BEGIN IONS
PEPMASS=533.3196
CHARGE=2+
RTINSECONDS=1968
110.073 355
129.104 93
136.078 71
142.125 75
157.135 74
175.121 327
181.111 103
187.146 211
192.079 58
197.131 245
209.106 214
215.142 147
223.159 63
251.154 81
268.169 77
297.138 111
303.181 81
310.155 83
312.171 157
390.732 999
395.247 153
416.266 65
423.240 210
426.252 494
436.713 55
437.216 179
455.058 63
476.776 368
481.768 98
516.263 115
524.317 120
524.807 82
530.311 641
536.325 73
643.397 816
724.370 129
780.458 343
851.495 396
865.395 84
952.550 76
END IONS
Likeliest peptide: LTAHINQLR
Confidence in the match: 99%
Alternative assignments: -
Modified residues: none
Elemental formula: C46H80N16O13
Calculated monoisotopic mass: 1064.6091 Da
Observed mass: 1064.625 Da
Order not fixed by the main ion series: Q7-L8
Fragment ions:
| m/z | ion |
|---|---|
| 390.732 | y6++ |
| 643.397 | y5 |
| 530.311 | y4 |
| 426.252 | y7++ |
| 851.495 | y7 |
| 476.776 | y8++ |
| 110.073 | Imm-H |
| 780.458 | y6 |
| 175.121 | y1 |
| 197.131 | b2-H2O |
| 209.106 | internal AH |
| 187.146 | a2 |
| 423.240 | b4 |
| 395.247 | a4 |
| 215.142 | b2 |
| 524.317 | p-H2O++ |
| 181.111 | internal AH-CO |
| 310.155 | internal TAH |
| 524.807 | p-NH3++ |
| 251.154 | internal HI |
| 268.169 | b3-H2O |
| 952.550 | y8 |
| 536.325 | b5 |
| 416.266 | y3 |
| 223.159 | internal HI-CO |

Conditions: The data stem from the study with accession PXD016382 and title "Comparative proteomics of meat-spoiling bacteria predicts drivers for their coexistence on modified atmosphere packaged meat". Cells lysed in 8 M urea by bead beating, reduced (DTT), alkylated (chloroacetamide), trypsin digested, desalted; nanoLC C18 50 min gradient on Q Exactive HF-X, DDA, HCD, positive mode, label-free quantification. Experimental condition: material: bacterial cells; medium: meat simulation medium; time: exponential growth phase. Proteins were digested with trypsin. Note that the data were acquired on Q Exactive HF-X with HCD fragmentation.